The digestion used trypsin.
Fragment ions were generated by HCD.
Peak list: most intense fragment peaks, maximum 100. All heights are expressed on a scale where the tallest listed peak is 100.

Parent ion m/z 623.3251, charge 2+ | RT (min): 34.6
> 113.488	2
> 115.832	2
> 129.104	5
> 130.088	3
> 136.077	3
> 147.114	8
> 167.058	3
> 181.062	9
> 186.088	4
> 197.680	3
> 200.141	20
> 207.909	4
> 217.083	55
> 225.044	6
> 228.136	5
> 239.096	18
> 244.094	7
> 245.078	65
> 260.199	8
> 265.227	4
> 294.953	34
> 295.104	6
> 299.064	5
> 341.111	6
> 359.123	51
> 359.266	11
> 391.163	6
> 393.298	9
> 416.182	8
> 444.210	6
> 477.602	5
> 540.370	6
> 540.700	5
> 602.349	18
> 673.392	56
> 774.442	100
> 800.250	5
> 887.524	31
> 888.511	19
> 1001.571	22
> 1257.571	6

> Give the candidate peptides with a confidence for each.
DENLTANEVLK
Reliability: confident, 99%
Competing matches: n/a

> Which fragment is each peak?
147.11 y1, 260.20 y2, 359.27 y3, 602.35 y5, 673.39 y6, 774.44 y7, 887.52 y8, 1001.57 y9, 245.08 b2, 359.12 b3, 129.10 y1-H2O, 130.09 y1-NH3, 341.11 b3-H2O, 217.08 a2, 186.09 AN internal, 200.14 NL-CO internal, 228.14 NL internal, 244.09 EN internal, 416.18 TANE internal

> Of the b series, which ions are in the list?
b2 and b3.

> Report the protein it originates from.
Asparagine synthetase domain-containing protein 1 (ASNSD1, Q9NWL6), residues 304 to 314.

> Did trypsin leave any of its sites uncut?
No site was missed.